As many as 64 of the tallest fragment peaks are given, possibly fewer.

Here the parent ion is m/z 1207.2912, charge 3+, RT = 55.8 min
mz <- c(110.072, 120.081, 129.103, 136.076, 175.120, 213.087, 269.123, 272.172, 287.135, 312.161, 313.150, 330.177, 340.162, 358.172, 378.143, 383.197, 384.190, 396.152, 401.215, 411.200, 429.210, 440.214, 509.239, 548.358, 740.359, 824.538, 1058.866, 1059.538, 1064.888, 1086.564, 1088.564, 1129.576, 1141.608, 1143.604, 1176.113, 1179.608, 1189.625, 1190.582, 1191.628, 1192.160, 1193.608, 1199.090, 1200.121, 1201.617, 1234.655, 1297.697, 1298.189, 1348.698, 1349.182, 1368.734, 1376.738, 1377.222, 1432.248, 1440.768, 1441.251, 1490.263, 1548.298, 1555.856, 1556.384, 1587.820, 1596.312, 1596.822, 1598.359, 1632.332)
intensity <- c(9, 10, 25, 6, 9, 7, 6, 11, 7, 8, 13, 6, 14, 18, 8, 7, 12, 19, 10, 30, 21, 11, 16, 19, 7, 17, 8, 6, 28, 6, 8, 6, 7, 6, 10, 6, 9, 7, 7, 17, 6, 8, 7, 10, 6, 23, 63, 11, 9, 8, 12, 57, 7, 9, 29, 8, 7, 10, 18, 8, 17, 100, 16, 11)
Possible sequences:
* AGSAAAPDVQGTPDTTGTGGARPFTPYLSVLDLLFR: 0.90
Modified residues: none; Theoretical neutral mass: 3618.8318 Da; Matched intensity: 40%; Taxon: Nitratidesulfovibrio vulgaris; Residues whose order the peaks leave open: A1-A4, P7-D8, G11-T12, P13-D14, T15-D32, L33-F35
Peak labels:
- 175.120: y1
- 548.358: y4
- 1191.628: y22++
- 1297.697: y24++
- 1376.738: y26++
- 1440.768: y27++
- 1490.263: y28++
- 1596.312: y30++
- 287.135: b4
- 358.172: b5
- 429.210: b6
- 740.359: b9
- 1432.248: y27-NH3++
- 1587.820: y30-NH3++
- 269.123: b4-H2O
- 340.162: b5-H2O
- 411.200: b6-H2O
- 330.177: a5
- 401.215: a6
- 1201.617: p-NH3+++
- 384.190: int QGTP
- 440.214: int PDVQ
- 509.239: int FTPY
- 120.081: imm F
- 136.076: imm Y
- 1298.189: y24++ iso1

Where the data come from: Species listed for the study: Nitratidesulfovibrio vulgaris str. Hildenborough and Methanococcus maripaludis S2. The digest was prepared with trypsin. Run on Orbitrap Exploris 480, fragmented with HCD.